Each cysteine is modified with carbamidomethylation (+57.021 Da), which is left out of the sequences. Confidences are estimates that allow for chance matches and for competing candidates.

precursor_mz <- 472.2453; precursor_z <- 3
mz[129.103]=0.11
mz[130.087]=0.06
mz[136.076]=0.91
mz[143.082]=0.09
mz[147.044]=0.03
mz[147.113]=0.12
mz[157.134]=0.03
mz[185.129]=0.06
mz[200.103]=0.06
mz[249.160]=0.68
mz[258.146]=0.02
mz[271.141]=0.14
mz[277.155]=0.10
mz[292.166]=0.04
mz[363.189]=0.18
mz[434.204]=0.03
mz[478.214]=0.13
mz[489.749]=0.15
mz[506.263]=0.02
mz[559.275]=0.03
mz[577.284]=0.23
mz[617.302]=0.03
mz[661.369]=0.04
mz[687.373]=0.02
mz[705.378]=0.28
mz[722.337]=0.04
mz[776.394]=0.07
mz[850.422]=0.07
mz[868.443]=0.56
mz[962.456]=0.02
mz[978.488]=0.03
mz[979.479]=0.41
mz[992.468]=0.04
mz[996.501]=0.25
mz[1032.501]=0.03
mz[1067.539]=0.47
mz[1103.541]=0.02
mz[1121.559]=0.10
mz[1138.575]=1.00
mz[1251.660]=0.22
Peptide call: YIAAQYKVDSEK (firm, 99%)
Matched intensity: 94% | Cleavages seen: 10 of 11 | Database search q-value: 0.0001 | Precursor neutral mass: 1413.714 Da | Stretches of unproven order: S10-E11
Fragment ions: 129.103 = y1-H2O | 130.087 = y1-NH3 | 136.076 = immonium Y | 143.082 = int(AA) | 147.113 = y1 | 157.134 = int(IA-CO) | 185.129 = int(IA) | 200.103 = int(AQ) | 249.160 = a2 | 258.146 = y2-H2O | 271.141 = int(AAQ) | 277.155 = b2 | 292.166 = int(YK) | 363.189 = y3 | 434.204 = int(AAQY) | 478.214 = y4 | 489.749 = y8-H2O 2+ | 506.263 = int(YKVD) | 559.275 = y5-H2O | 577.284 = y5 | 687.373 = y6-H2O | 705.378 = y6 | 868.443 = y7 | 978.488 = y8-H2O | 979.479 = y8-NH3 | 996.501 = y8 | 1067.539 = y9 | 1121.559 = b10-H2O | 1138.575 = y10 | 1251.660 = y11

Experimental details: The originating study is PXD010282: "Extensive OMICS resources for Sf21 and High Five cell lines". The study's record names Spodoptera frugiperda and Trichoplusia ni. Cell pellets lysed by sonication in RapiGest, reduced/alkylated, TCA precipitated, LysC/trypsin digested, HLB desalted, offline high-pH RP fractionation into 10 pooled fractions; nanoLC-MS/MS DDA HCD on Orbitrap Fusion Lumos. Conditions of this sample: strain: High Five; material: cells; extract: tryptic peptides, high pH reversed-phase prefractionated; method: MaxQuant Andromeda peak list, HCD FTMS. The sample was digested using trypsin. Processing: isotope clusters collapsed and converted to charge 1; other peaks left as measured.